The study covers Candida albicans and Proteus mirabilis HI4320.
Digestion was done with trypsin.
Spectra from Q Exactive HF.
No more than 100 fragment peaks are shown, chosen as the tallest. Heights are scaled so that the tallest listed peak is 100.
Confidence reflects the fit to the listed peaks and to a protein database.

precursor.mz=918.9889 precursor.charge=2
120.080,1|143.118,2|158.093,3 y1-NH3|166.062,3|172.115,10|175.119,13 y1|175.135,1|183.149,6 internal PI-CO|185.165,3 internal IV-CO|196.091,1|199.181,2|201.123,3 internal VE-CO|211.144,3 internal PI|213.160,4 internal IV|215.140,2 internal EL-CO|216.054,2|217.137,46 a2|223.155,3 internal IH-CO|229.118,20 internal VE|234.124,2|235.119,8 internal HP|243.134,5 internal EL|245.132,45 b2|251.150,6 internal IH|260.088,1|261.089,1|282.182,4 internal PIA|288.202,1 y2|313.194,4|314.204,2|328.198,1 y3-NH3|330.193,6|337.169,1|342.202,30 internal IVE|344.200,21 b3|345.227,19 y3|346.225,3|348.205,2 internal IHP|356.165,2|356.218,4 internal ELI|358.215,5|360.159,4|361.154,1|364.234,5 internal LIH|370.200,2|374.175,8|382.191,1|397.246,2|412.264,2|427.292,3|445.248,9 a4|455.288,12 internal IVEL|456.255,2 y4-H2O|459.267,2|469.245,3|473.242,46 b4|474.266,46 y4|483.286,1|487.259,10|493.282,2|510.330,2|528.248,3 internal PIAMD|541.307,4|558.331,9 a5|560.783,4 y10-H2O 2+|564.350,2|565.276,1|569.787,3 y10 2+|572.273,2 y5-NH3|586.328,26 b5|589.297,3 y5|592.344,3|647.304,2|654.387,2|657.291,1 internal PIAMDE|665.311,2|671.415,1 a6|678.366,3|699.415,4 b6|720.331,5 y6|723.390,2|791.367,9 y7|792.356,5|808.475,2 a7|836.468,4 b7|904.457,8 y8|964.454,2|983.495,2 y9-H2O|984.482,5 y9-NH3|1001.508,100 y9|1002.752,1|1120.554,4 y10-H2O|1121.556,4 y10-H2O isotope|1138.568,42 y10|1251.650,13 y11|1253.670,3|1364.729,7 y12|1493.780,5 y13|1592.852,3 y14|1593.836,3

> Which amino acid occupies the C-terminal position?
Arginine [R].

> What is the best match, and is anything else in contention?
  MIVELIHPIAMDEGLR 99%

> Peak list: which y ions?
y1, y2, y3, y4, y5, y6, y7, y8, y9, y10, y11, y12, y13 and y14.